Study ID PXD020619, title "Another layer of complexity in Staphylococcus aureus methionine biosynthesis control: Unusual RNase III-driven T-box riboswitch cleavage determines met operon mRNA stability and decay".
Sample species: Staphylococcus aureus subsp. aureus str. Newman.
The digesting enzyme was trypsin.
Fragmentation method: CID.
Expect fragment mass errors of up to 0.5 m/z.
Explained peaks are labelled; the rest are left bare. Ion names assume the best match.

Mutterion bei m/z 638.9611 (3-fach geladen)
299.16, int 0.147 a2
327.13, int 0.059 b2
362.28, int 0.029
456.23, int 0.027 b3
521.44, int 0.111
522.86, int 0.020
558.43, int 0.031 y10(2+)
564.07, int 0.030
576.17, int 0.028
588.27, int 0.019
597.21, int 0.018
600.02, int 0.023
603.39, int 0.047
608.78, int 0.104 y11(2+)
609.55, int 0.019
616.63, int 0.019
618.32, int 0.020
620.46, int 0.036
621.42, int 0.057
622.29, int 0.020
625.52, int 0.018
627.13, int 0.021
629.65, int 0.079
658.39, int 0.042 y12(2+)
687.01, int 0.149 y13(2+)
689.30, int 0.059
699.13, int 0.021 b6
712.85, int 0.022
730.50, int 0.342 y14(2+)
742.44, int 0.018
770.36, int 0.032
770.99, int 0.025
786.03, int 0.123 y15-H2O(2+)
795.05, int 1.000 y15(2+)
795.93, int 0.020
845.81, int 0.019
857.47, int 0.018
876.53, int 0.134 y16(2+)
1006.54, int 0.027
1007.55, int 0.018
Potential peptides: {"YYESGVTAGDFMGAYKR": 0.99}
Modifications: none
Elemental formula: C86H123N21O27S
Bond coverage: 7 of 16
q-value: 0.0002
Precursor neutral mass: 1913.861 Da
Stretches of unproven order: A8-R17